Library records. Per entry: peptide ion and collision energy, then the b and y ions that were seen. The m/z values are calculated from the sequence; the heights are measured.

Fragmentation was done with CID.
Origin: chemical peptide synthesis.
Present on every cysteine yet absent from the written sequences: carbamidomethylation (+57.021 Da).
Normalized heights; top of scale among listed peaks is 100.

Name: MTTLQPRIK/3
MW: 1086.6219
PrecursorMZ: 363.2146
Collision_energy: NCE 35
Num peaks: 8
233.095 8 b2
321.208 1 y5++
377.750 2 y6++
428.274 68 y7++
471.265 2 b8++
478.798 100 y8++
513.351 5 y4
641.409 1 y5

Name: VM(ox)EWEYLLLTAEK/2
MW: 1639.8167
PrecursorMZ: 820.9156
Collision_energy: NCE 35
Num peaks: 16
347.193 11 y3
376.154 11 b3
448.240 56 y4
561.324 56 y5
562.233 33 b4
674.408 100 y6
691.276 22 b5
771.381 22 y12++
787.492 33 y7
950.556 56 y8
967.423 22 b7
1079.598 56 y9
1080.507 67 b8
1193.591 44 b9
1265.678 33 y10
1394.720 67 y11

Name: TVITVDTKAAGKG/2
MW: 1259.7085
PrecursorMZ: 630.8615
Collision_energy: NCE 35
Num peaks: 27
201.123 9 b2
204.134 1 y2
261.156 4 y3
266.166 2 y6++
314.207 8 b3
316.690 1 y7++
332.193 5 y4
403.230 7 y5
415.255 8 b4
423.738 7 y9++
465.269 34 b9++
474.261 18 y10++
514.324 5 b5
529.298 3 b11++
530.803 100 y11++
531.325 41 y6
580.338 5 y12++
593.346 3 b12++
730.398 3 b7
747.400 43 y8
846.468 28 y9
858.493 2 b8
929.530 5 b9
947.516 47 y10
1000.567 9 b10
1057.589 3 b11
1060.600 25 y11

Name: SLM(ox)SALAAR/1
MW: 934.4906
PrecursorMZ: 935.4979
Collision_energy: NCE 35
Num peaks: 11
317.193 9 y3
348.159 11 b3
430.277 22 y4
435.191 9 b4
501.314 76 y5
506.228 22 b5
588.346 100 y6
619.312 28 b6
690.349 70 b7
735.382 9 y7
761.386 37 b8

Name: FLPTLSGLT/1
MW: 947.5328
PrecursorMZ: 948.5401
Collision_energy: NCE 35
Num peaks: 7
490.287 2 y5
572.344 5 b5
659.376 6 b6
688.388 31 y7
716.398 8 b7
801.472 12 y8
829.482 100 b8

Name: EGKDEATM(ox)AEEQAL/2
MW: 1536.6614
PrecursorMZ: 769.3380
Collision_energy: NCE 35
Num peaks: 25
331.198 6 y3
430.193 3 b4
439.682 6 b8++
460.240 9 y4
539.721 3 b10++
559.236 9 b5
589.283 6 y5
604.243 14 b11++
630.273 22 b6
660.320 25 y6
668.272 28 b12++
676.306 14 y12++
703.791 100 b13++
704.817 38 y13++
731.321 11 b7
807.355 17 y7
878.356 12 b8
908.403 20 y8
949.393 11 b9
979.440 9 y9
1078.436 20 b10
1108.483 3 y10
1207.478 11 b11
1223.510 5 y11
1335.537 3 b12

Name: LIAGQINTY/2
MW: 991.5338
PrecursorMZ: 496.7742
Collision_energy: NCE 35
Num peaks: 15
182.081 60 y1
227.175 19 b2
283.129 34 y2
298.213 10 b3
355.234 6 b4
397.172 71 y3
483.293 100 b5
510.256 69 y4
596.377 69 b6
638.314 5 y5
695.336 6 y6
710.420 34 b7
766.373 11 y7
811.467 98 b8
879.457 2 y8

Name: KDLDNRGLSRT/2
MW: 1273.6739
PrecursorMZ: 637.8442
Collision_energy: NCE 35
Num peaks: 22
244.129 3 b2
357.213 3 b3
363.199 1 y3
371.696 4 b6++
402.228 53 y7++
456.749 6 b8++
459.741 4 y8++
472.240 15 b4
500.265 4 b9++
516.283 100 y9++
533.304 10 y5
573.797 18 y10++
578.315 86 b10++
586.283 9 b5
742.384 4 b6
799.406 1 b7
803.448 10 y7
912.490 3 b8
918.475 4 y8
1031.559 1 y9
1146.586 3 y10
1155.623 11 b10

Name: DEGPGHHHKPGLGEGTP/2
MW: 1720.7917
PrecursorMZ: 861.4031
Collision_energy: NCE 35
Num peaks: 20
565.291 3 y11++
575.263 1 b11++
593.231 6 b6
630.309 2 y7
631.805 3 b12++
633.821 1 y12++
660.316 2 b13++
710.858 6 y14++
724.837 17 b14++
727.362 30 y8
730.290 17 b7
739.368 29 y15++
753.348 7 b15++
803.890 100 y16++
855.457 1 y9
867.349 5 b8
992.516 8 y10
995.444 35 b9
1129.575 7 y11
1262.603 3 b12

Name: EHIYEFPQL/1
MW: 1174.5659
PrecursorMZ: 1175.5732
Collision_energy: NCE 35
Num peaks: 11
357.213 4 y3
380.193 3 b3
504.282 8 y4
543.256 4 b4
672.299 12 b5
796.388 4 y6
819.367 100 b6
909.472 3 y7
916.420 2 b7
1044.479 9 b8
1046.531 2 y8